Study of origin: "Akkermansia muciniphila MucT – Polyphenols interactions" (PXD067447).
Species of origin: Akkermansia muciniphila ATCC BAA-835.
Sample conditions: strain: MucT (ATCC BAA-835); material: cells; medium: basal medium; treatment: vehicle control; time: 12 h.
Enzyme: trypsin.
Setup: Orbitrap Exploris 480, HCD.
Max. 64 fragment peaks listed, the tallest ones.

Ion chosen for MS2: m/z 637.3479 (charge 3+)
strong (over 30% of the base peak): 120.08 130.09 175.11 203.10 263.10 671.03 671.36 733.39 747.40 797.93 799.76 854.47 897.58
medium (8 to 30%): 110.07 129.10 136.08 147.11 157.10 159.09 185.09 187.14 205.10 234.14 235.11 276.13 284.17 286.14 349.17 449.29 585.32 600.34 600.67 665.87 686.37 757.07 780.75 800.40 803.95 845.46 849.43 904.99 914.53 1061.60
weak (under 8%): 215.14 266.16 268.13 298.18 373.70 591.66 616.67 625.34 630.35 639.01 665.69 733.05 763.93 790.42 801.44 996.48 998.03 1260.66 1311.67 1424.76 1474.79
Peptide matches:
* TTLSERILFYTGMIHK - 0.99
Modifications: none | Molecular formula: C87H140N22O24S | Theoretical neutral mass: 1909.0132 Da | Error: +4.6 ppm | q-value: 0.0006 | Protein match: Elongation factor G (fusA, B2UMU2)
Fragment assignments: 110.07: imm. H, 120.08: imm. F, 129.10: y1-18, 130.09: y1-17, 136.08: imm. Y, 147.11: y1, 175.11: a2, 185.09: b2-18, 203.10: b2, 266.16: y2-18, 284.17: y2, 298.18: b3-18, 585.32: y5, 686.37: y6, 797.93: y13^2, 845.46: y14-18^2, 849.43: y7, 854.47: y14^2, 904.99: y15^2, 914.53: b8, 1061.60: b9